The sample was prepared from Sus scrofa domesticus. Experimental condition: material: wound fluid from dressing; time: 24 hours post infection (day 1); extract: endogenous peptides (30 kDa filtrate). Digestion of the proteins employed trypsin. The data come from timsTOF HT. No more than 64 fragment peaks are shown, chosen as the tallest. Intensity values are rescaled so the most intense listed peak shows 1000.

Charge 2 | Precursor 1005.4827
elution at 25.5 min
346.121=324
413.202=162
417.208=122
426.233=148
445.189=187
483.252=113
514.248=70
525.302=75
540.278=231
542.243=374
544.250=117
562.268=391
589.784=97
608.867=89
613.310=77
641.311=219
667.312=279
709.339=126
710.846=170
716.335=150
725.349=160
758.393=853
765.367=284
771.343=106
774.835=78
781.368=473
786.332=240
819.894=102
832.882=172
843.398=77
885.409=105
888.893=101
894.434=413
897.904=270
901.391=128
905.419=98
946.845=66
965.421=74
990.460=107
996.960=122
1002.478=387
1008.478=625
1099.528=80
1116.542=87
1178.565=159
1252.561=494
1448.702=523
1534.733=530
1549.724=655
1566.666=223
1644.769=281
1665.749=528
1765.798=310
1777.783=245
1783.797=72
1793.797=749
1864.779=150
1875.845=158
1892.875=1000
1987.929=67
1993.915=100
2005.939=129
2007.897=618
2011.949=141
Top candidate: AGVPTGGPQENPM[Oxidation]PVTDEVV - probable, 95%; or AGVPTGGPQENP[Oxidation]MPVTDEVV - outside chance, 5%
Localization is not certain.
PTMs: oxidation on M13
Elemental formula: C85H136N22O32S
From protein: Cytochrome b-245 light chain (CYBA, A0A0B8RVY9)
Residues: 173-192
Neutral mass: 2008.951 Da
Interpreted peaks, assuming the first:
346.121=324 = internal TDE
413.202=162 = internal PVTD
417.208=122 = ?
426.233=148 = b5+
445.189=187 = internal VTDE
483.252=113 = b6+
514.248=70 = ?
525.302=75 = ?
540.278=231 = b7+
542.243=374 = internal PVTDE
544.250=117 = ?
562.268=391 = y5+
589.784=97 = ?
608.867=89 = ?
613.310=77 = ?
641.311=219 = internal PVTDEV
667.312=279 = ?
709.339=126 = ?
710.846=170 = ?
716.335=150 = ?
725.349=160 = ?
758.393=853 = y7+
765.367=284 = ?
771.343=106 = ?
774.835=78 = ?
781.368=473 = ?
786.332=240 = ?
819.894=102 = ?
832.882=172 = ?
843.398=77 = ?
885.409=105 = ?
888.893=101 = ?
894.434=413 = b10+
897.904=270 = ?
901.391=128 = ?
905.419=98 = y8+
946.845=66 = ?
965.421=74 = ?
990.460=107 = b11-H2O+
996.960=122 = prec-NH3++
1002.478=387 = y9+
1008.478=625 = b11+
1099.528=80 = ?
1116.542=87 = y10+
1178.565=159 = ?
1252.561=494 = b13+
1448.702=523 = b15+
1534.733=530 = ?
1549.724=655 = b16+
1566.666=223 = ?
1644.769=281 = ?
1665.749=528 = ?
1765.798=310 = y17-NH3+
1777.783=245 = ?
1783.797=72 = ?
1793.797=749 = b18+
1864.779=150 = ?
1875.845=158 = b19-NH3+
1892.875=1000 = b19+
1987.929=67 = ?
1993.915=100 = ?
2005.939=129 = ?
2007.897=618 = ?
2011.949=141 = ?